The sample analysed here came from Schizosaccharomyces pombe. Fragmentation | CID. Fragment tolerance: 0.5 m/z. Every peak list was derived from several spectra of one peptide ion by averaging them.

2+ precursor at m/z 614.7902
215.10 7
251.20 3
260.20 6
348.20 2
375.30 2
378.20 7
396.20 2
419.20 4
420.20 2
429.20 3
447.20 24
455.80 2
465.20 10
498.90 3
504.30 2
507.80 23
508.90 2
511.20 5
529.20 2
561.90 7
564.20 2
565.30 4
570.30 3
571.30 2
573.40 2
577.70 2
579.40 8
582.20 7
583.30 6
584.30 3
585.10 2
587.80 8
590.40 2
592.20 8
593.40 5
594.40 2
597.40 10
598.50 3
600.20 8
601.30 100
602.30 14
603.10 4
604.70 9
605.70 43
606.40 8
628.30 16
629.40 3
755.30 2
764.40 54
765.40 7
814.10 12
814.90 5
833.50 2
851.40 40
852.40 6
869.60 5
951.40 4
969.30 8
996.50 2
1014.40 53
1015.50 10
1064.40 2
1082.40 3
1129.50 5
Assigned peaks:
260.20 y2 +LK
375.30 y3 +D
504.30 y4 +E
601.30 y5 +P
764.40 y6 +Y
851.40 y7 +S
1014.40 y8 +Y
507.80 y8++
1129.50 y9 +D
565.30 y9++
215.10 b2 +VD
378.20 b3 +Y
465.20 b4 +S
628.30 b5 +Y
969.30 b8 +PED
1082.40 b9 +L
833.50 y7-H2O
996.50 y8-H2O
447.20 b4-H2O
951.40 b8-H2O
1064.40 b9-H2O
600.20 a5
605.70 precursor-H2O++
602.30 y5 iso1
629.40 b5 iso1
765.40 y6 iso1
852.40 y7 iso1
1015.50 y8 iso1
Assignment: VDYSYPEDLK (prob. 0.99)
Modifications: none
Theoretical neutral mass: 1227.5659 Da
Explained intensity: 75%
Source protein: Elongation factor 1-gamma (tef3, P40921)